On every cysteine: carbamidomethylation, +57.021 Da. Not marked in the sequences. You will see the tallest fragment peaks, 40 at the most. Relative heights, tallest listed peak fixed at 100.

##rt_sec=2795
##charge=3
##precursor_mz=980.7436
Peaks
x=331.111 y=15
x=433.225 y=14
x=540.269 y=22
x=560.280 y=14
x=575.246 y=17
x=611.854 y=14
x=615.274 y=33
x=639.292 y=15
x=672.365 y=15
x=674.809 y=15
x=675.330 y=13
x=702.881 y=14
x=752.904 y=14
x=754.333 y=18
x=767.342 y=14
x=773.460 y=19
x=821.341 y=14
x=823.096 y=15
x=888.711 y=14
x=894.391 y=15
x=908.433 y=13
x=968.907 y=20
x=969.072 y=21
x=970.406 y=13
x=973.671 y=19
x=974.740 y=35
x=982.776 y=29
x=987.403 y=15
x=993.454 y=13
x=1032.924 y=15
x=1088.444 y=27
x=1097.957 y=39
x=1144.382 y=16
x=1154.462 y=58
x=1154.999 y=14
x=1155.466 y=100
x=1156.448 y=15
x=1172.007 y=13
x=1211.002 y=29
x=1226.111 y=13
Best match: EFDQLDQENDDGWAGAHEEVDYTEK
Estimated confidence: probable
Modified residues: none
Molecular formula: C125H174N32O51
Precursor mass error: +2.9 ppm
Protein match: Protein PRRC2A (PRRC2A, P48634)
Position in protein: 314-338
Protein's organism: Homo sapiens
Observed mass: 2939.209 Da
Fragment assignments:
| m/z | ion |
|---|---|
| 540.27 | y4 |
| 575.25 | y9++ |
| 639.29 | y11++ +GA |
| 674.81 | y12++ +A |
| 1032.92 | y18++ |
| 1154.46 | y20++ +DQ |
| 1211.00 | y21++ +L |
| 1088.44 | y19-NH3++ |
| 615.27 | b5-H2O |
| 987.40 | b8-H2O |
| 974.74 | prec-H2O+++ |

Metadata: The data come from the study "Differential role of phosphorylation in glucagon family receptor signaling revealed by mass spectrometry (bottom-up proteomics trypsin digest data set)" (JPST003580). The sample material stems from Homo sapiens. Conditions of this sample: strain: FreeStyle 293-F; material: cells; treatment: biotinylated GCGR antagonist; dose: 1 µM; time: 10 min. Protease: trypsin.